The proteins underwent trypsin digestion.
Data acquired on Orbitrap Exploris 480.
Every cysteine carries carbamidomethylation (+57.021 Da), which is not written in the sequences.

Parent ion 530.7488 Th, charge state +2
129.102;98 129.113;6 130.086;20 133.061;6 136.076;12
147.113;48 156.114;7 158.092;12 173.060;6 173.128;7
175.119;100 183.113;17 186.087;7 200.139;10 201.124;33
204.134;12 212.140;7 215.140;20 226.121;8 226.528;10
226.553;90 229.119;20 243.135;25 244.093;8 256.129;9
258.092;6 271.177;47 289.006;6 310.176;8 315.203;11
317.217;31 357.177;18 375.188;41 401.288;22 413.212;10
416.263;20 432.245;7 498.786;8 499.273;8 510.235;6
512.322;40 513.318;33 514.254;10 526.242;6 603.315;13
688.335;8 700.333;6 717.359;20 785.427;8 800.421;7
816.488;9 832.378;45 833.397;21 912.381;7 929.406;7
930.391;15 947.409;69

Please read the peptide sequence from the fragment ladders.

Precursor (2+) at m/z 530.7488: neutral mass 1059.483 Da.

Take water plus a proton (19.018) as the start and read the y series from the C-terminus:
y1 147.113: +128.095 = K
y3 317.217: +170.104 = perhaps A + V, or G + L/I (order unknown)
y4 432.245: +115.028 = D
y6 603.315: +171.070 = perhaps G + N (order unknown)
y7 717.359: +114.044 = N
y8 832.378: +115.019 = D
y9 947.409: +115.031 = D
How far from the last y ion to MH+? 113.08 = L/I

Putting the steps together: LDDN{171.070}D{170.104}K. This is not a full sequence. Mass does not tell L from I, so L stands for either.

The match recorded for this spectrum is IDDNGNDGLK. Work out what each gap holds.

171.070 Da is GN, whose residues add up to 171.064.
170.104 Da is GL, whose residues add up to 170.106.
Peptide mass: 1059.483 Da (calculated).

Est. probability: 0.99
Ions assigned: [(147.113, "y1"), (317.217, "y3"), (432.245, "y4"), (603.315, "y6"), (717.359, "y7"), (832.378, "y8"), (947.409, "y9"), (229.119, "b2"), (129.102, "y1-H2O"), (130.086, "y1-NH3"), (700.333, "y7-NH3"), (929.406, "y9-H2O"), (930.391, "y9-NH3"), (201.124, "a2")]